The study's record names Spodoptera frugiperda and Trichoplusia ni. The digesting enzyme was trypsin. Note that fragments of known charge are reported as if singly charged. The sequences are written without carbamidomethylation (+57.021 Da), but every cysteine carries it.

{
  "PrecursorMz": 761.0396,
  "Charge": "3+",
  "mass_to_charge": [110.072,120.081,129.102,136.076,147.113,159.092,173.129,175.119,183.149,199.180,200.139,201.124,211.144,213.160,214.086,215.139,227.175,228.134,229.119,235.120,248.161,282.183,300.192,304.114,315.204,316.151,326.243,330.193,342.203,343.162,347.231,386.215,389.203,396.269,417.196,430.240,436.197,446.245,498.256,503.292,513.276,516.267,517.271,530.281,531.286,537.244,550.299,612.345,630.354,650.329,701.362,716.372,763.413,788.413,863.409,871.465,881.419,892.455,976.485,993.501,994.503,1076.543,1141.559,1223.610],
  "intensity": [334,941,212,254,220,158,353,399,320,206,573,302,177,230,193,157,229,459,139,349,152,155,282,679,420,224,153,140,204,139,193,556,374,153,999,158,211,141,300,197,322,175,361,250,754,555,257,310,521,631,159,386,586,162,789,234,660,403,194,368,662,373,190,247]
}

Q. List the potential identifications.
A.
1) HPITTPSM[Oxidation]IFM[Oxidation]TEILTTCR - 0.99

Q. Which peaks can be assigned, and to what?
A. immonium H = 110.07; immonium F = 120.08; y1 = 175.12; b2 = 235.12; b3-18 = 330.19; y3 = 436.20; y4 = 537.24; b5 = 550.30; y5 = 650.33; b7-18 = 716.37; y6 = 763.41; b8-18 = 863.41; b8 = 881.42; y7 = 892.46; b9-18 = 976.49; y8 = 993.50; b9 = 994.50; y9-64 = 1076.54; y10-64 = 1223.61

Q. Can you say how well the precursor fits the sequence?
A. The theoretical value, m/z 761.0390, yields a relative error of +0.8 ppm.